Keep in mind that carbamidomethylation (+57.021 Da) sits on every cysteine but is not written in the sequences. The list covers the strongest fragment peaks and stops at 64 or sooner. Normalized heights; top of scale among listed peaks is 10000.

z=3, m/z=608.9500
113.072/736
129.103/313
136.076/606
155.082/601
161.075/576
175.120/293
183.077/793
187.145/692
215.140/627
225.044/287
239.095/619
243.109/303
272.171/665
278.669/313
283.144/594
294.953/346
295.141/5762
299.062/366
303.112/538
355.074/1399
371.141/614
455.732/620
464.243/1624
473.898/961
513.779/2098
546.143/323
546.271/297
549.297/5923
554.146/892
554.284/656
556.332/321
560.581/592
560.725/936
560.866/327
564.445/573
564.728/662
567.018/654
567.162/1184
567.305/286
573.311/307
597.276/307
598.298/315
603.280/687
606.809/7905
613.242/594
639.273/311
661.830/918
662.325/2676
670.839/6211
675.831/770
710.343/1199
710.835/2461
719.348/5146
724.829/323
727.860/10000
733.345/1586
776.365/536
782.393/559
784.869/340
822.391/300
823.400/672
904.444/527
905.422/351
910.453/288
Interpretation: (pyro)-QAGMNQDAVQNERQPR
How sure: very likely, 90%
Chemical formula: C72H117N27O27S | Theoretical neutral mass: 1823.8333 Da | Mass error: -2.8 ppm | Explained intensity: 62% | Species: Homo sapiens | Observed mass: 1823.828 Da
Annotation:
y12++ 727.860
y10++ 606.809
y11++ 670.839
y9++ 549.297
y12-NH3++ 719.348
y11-NH3++ 662.325
y8++ 513.779
y7++ 464.243
y11-H2O++ 661.830
b2+ 183.077
precursor-NH3+++ 603.280
y2+ 272.171
y7-NH3++ 455.732
b4+ 371.141
a2+ 155.082
b6+ 613.242
y6-NH3+ 782.393
internal GMN 303.112
y13-NH3++ 784.869
y4+ 556.332
y10-NH3++ 598.298
y4++ 278.669
internal NQ 243.109
y1+ 175.120
y7-NH3+ 910.453

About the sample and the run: Material from Homo sapiens was analysed. Fragmentation was carried out by HCD.